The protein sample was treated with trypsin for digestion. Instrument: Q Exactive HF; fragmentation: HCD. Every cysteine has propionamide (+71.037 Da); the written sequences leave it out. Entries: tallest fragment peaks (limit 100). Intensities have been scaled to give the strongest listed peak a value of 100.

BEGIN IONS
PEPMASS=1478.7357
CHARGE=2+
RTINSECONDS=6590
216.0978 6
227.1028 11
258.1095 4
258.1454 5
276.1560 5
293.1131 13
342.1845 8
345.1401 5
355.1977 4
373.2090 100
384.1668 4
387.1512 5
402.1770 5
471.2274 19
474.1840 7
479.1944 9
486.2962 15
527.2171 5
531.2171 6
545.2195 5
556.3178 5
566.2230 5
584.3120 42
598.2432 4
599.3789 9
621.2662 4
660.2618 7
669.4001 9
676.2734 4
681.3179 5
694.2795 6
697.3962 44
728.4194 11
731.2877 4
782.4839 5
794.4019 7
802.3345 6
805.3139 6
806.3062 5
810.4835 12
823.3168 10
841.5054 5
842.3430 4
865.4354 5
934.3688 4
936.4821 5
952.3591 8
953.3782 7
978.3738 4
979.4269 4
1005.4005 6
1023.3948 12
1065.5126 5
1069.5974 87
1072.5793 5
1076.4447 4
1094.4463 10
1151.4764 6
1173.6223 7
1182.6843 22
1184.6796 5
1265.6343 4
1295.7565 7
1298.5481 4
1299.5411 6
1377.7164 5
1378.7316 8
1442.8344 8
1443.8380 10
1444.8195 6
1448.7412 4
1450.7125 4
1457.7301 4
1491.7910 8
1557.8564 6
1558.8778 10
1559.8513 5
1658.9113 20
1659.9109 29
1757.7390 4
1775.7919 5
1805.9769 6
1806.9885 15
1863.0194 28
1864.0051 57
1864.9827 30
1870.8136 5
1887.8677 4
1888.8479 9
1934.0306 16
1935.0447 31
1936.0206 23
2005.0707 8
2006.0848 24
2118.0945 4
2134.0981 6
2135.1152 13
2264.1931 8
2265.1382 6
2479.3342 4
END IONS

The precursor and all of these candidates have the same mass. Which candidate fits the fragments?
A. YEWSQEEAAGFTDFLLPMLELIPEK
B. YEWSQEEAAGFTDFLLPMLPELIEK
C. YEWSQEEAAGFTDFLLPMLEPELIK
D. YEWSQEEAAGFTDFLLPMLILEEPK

Option: A; peptide: YEWSQEEAAGFTDFLLPMLELIPEK. Matched b and y ions by option: 28 for A, 25 for B, 25 for C and 25 for D.

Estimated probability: 90%
Fragment assignments: internal SQ 216.0978, internal PE 227.1028, internal QE 258.1095, y2-18 258.1454, y2 276.1560, b2 293.1131, internal LPM 342.1845, internal SQE 345.1401, y3-18 355.1977, y3 373.2090, internal WSQ-18 384.1668, internal QEE 387.1512, internal WSQ 402.1770, internal PMLE 471.2274, internal SQEE 474.1840, b3 479.1944, y4 486.2962, internal EWSQ 531.2171, b4 566.2230, internal PMLEL 584.3120, y5 599.3789, b5-18 676.2734, b5 694.2795, internal PMLELI 697.3962, y6 728.4194, b6-18 805.3139, b6-17 806.3062, b6 823.3168, y7 841.5054, b7-18 934.3688, b7 952.3591, b8-18 1005.4005, b8 1023.3948, y9 1069.5974, b9-18 1076.4447, b9 1094.4463, b10 1151.4764, y10 1182.6843, y11 1295.7565, b11 1298.5481, b11 isotope 1299.5411, y12 1442.8344, y12 isotope 1443.8380, y13 1557.8564, y14 1658.9113, y14 isotope 1659.9109, b15-17 1757.7390, y15 1805.9769, y16 1863.0194, b16-17 1870.8136, b16 1887.8677, y17 1934.0306, y17 isotope 1935.0447, y18 2005.0707, y19 2134.0981, y19 isotope 2135.1152